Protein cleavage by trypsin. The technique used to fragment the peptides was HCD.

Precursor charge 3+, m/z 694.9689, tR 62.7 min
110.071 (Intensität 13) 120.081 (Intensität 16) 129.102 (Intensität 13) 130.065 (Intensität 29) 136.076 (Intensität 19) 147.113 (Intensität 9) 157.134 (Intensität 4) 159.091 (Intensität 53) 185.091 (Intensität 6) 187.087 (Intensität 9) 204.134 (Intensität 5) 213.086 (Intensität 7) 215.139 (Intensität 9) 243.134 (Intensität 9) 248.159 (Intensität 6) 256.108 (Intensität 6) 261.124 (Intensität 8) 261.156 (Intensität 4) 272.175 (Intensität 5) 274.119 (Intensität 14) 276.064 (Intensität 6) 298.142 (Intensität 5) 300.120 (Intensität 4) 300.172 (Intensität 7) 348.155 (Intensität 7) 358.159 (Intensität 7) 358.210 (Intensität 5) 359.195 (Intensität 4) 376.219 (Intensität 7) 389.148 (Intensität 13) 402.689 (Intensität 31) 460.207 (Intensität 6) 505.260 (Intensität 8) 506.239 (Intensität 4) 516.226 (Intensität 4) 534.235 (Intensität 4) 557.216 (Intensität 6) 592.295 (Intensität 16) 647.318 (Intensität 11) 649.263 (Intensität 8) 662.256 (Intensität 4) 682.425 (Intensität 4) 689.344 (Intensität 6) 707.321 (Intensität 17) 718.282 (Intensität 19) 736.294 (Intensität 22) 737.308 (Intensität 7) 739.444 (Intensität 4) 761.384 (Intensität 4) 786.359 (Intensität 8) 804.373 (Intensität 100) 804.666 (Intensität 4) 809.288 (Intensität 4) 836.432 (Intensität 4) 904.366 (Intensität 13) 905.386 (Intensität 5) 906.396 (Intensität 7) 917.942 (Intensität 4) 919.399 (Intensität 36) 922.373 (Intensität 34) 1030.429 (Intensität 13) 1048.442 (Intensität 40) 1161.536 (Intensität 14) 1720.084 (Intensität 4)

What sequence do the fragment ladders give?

Precursor m/z 694.9689 at 3+ works out to 2081.885 Da neutral mass.

y-ion series, C-terminus onward, starting at 19.018 (water plus a proton):
y1 147.113: +128.095 = K
y2 248.159: +101.046 = T
y3 376.219: +128.060 = Q
y4 505.260: +129.041 = E
y5 592.295: +87.035 = S
y6 707.321: +115.026 = D
y7 804.373: +97.052 = P
y8 919.399: +115.026 = D
y9 1048.442: +129.043 = E
y10 1161.536: +113.094 = L/I
Step from the last y ion to MH+: 921.36 = a gap (residues unknown)

b ladder, read from the N-terminal end, beginning with a proton (1.007):
b2 274.119: +273.112 = a mass that would fit C(+57.02) + L/I, or S + W
b3 389.148: +115.029 = D
b5 649.263: +260.115 = a mass that would fit L/I + M(+15.99), or P + Y
b6 736.294: +87.031 = S
b7 922.373: +186.079 = W

Sequence with mass gaps: [273.112 Da]D[260.115 Da]SWLEDPDSEQTK. Any L could be I.

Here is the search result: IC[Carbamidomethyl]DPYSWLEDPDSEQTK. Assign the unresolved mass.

273.112: IC[Carbamidomethyl], 273.115 by calculation
260.115: PY, 260.116 by calculation
Whole peptide: calculated 2081.889 Da, measured 2081.885.

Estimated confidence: high, 99%
Fragment annotation: 129.102 is y(1)-H2O; 136.076 is immonium Y; 147.113 is y(1); 159.091 is immonium W; 185.091 is internal DP-CO; 213.086 is internal DP; 215.139 is internal LE-CO; 243.134 is internal LE; 248.159 is y(2); 256.108 is b(2)-H2O; 261.124 is internal PY; 272.175 is internal WL-CO; 274.119 is b(2); 276.064 is internal C[Carbamidomethyl]D; 300.120 is internal PDS; 300.172 is internal WL; 348.155 is internal PYS; 358.159 is internal LED; 358.210 is y(3)-H2O; 359.195 is y(3)-NH3; 376.219 is y(3); 389.148 is b(3); 402.689 is y(7)^2; 460.207 is y(8)^2; 505.260 is y(4); 534.235 is internal PYSW; 557.216 is internal PDSEQ; 592.295 is y(5); 647.318 is internal PYSWL; 649.263 is b(5); 707.321 is y(6); 718.282 is b(6)-H2O; 736.294 is b(6); 786.359 is y(7)-H2O; 804.373 is y(7); 904.366 is b(7)-H2O; 905.386 is y(15)^2; 919.399 is y(8); 922.373 is b(7); 1030.429 is y(9)-H2O; 1048.442 is y(9); 1161.536 is y(10)